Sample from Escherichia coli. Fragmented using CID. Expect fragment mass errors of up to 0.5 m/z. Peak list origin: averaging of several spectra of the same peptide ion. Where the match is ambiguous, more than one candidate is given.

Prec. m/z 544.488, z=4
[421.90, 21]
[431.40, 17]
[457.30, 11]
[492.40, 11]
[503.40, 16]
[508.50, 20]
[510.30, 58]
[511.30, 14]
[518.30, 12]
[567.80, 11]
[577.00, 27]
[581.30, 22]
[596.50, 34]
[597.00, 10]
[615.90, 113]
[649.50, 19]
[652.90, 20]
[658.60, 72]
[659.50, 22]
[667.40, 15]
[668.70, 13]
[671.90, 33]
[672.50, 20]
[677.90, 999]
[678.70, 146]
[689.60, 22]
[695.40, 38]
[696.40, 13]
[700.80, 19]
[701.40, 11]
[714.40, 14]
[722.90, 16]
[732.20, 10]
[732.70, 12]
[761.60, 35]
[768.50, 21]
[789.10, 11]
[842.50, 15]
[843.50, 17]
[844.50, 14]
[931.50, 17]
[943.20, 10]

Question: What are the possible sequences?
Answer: GSGEWHGSWDAYFNAPEHK (very strong, 99%)

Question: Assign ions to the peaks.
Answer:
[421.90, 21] y7^2+
[431.40, 17] none
[457.30, 11] none
[492.40, 11] none
[503.40, 16] none
[508.50, 20] none
[510.30, 58] y4
[511.30, 14] y4 isotope
[518.30, 12] none
[567.80, 11] none
[577.00, 27] none
[581.30, 22] y5
[596.50, 34] y10^2+
[597.00, 10] none
[615.90, 113] y15^3+
[649.50, 19] none
[652.90, 20] none
[658.60, 72] none
[659.50, 22] none
[667.40, 15] none
[668.70, 13] none
[671.90, 33] none
[672.50, 20] none
[677.90, 999] y17^3+
[678.70, 146] none
[689.60, 22] y11^2+
[695.40, 38] y6
[696.40, 13] y6 isotope
[700.80, 19] none
[701.40, 11] none
[714.40, 14] none
[722.90, 16] none
[732.20, 10] none
[732.70, 12] none
[761.60, 35] y13^2+
[768.50, 21] none
[789.10, 11] none
[842.50, 15] none
[843.50, 17] none
[844.50, 14] none
[931.50, 17] none
[943.20, 10] none